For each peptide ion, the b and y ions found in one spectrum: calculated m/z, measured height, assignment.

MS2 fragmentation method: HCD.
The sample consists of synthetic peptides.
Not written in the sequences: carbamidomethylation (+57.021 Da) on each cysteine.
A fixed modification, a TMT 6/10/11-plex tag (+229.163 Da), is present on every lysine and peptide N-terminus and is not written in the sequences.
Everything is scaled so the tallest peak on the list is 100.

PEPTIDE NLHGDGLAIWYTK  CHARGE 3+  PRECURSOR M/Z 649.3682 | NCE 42
297.682 : 14 [b3++]
326.192 : 8 [b4++]
344.213 : 14 [b1+]
376.276 : 24 [y1+]
383.706 : 39 [b5++]
412.217 : 100 [b6++]
457.297 : 29 [b2+]
468.759 : 19 [b7++]
477.323 : 34 [y2+]
504.277 : 10 [b8++]
594.356 : 9 [b3+]
640.387 : 28 [y3+]
651.378 : 2 [b4+]
766.405 : 9 [b5+]
823.426 : 13 [b6+]
826.466 : 13 [y4+]
936.510 : 7 [b7+]
939.550 : 2 [y5+]
1007.547 : 7 [b8+]
1010.587 : 1 [y6+]
1120.631 : 1 [b9+]

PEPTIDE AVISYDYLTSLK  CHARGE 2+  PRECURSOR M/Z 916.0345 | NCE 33
301.207 : 63 [b1+]
376.276 : 63 [y1+]
400.276 : 100 [b2+]
489.360 : 23 [y2+]
513.360 : 73 [b3+]
576.392 : 37 [y3+]
600.392 : 35 [b4+]
677.440 : 41 [y4+]
763.455 : 11 [b5+]
790.524 : 21 [y5+]
878.482 : 67 [b6+]
953.587 : 46 [y6+]
1041.545 : 22 [b7+]
1068.614 : 20 [y7+]
1154.630 : 20 [b8+]
1231.677 : 14 [y8+]
1255.677 : 10 [b9+]
1318.709 : 36 [y9+]
1342.709 : 4 [b10+]
1431.793 : 19 [y10+]
1455.793 : 2 [b11+]
1530.862 : 7 [y11+]

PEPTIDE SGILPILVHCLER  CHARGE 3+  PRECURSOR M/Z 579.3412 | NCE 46
175.119 : 21 [y1+]
304.162 : 3 [y2+]
317.202 : 6 [b1+]
357.671 : 8 [y5++]
374.224 : 38 [b2+]
417.246 : 6 [y3+]
487.308 : 97 [b3+]
577.276 : 22 [y4+]
600.392 : 100 [b4+]
697.445 : 9 [b5+]
714.335 : 20 [y5+]
810.529 : 12 [b6+]
813.404 : 13 [y6+]
923.613 : 2 [b7+]
926.488 : 11 [y7+]
1039.572 : 3 [y8+]
1136.625 : 3 [y9+]

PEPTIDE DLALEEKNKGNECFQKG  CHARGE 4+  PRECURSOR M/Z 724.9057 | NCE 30
345.197 : 100 [b1+]
433.297 : 66 [y2+]
458.281 : 32 [b2+]
529.318 : 39 [b3+]
561.356 : 45 [y3+]
577.020 : 42 [b9+++]
596.027 : 21 [b10+++]
629.376 : 26 [b7++]
634.042 : 39 [b11+++]
642.402 : 24 [b4+]
666.378 : 55 [y11+++]
677.056 : 100 [b12+++]
686.398 : 24 [b8++]
708.424 : 34 [y4+]
709.393 : 82 [y12+++]
730.399 : 53 [b13+++]
752.407 : 11 [y13+++]
763.414 : 13 [y9++]
771.445 : 32 [b5+]
779.422 : 21 [b14+++]
790.101 : 11 [y14+++]
813.780 : 13 [y15+++]
820.435 : 13 [y10++]
822.109 : 13 [b15+++]
851.475 : 24 [y16+++]
868.455 : 24 [y5+]
900.488 : 13 [b6+]
950.559 : 5 [b11++]
997.497 : 11 [y6+]
999.064 : 3 [y11++]
1015.080 : 5 [b12++]
1095.096 : 3 [b13++]
1111.540 : 5 [y7+]
1168.562 : 11 [y8+]
1232.659 : 5 [b15++]

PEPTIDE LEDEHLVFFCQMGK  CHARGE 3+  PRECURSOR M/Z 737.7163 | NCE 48
343.254 : 11 [b1+]
376.276 : 9 [y1+]
427.216 : 50 [b5++]
433.297 : 28 [y2+]
472.297 : 12 [b2+]
483.758 : 5 [b6++]
533.293 : 1 [b7++]
564.338 : 12 [y3+]
587.324 : 87 [b3+]
692.396 : 4 [y4+]
716.366 : 100 [b4+]
852.427 : 3 [y5+]
853.425 : 15 [b5+]
966.509 : 2 [b6+]
999.495 : 1 [y6+]